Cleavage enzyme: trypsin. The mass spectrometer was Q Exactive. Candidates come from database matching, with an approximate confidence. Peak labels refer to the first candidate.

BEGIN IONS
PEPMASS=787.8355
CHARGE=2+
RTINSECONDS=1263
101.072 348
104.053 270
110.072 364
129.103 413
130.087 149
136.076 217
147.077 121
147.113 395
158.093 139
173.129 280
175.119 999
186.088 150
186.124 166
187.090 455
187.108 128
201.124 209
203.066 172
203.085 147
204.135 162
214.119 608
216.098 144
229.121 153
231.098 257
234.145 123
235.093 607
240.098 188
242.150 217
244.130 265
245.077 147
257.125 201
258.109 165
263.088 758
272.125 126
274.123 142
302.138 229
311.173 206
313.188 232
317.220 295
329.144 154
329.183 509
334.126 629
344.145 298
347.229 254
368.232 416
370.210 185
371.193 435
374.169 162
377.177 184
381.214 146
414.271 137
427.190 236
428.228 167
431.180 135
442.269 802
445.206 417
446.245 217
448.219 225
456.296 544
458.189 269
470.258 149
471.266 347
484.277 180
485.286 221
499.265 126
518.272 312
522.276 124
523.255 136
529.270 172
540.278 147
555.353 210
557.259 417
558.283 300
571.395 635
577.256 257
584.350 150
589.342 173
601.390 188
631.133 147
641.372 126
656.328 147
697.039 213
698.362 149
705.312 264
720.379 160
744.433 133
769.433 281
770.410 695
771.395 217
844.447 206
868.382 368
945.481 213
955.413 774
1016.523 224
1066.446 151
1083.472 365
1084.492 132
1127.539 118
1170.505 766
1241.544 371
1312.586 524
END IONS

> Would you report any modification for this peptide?
No, nothing to report.

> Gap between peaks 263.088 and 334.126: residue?
Gap 71.038: alanine (A), residue mass 71.037.

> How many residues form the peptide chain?
A total of 14 residues.

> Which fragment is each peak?
101.072 = Imm-Q | 104.053 = Imm-M | 136.076 = Imm-Y | 158.093 = y1-NH3+ | 175.119 = y1+ | 235.093 = a2+ | 245.077 = b2-H2O+ | 263.088 = b2+ | 274.123 = internal MAA | 329.144 = internal QEA | 334.126 = b3+ | 374.169 = internal ASQS | 377.177 = y3+ | 448.219 = y4+ | 577.256 = y5+ | 705.312 = y6+ | 868.382 = y7+ | 955.413 = y8+ | 1066.446 = y9-NH3+ | 1083.472 = y9+ | 1170.505 = y10+ | 1241.544 = y11+ | 1312.586 = y12+

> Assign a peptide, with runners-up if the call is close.
MMAASQSYQEASDR [99%]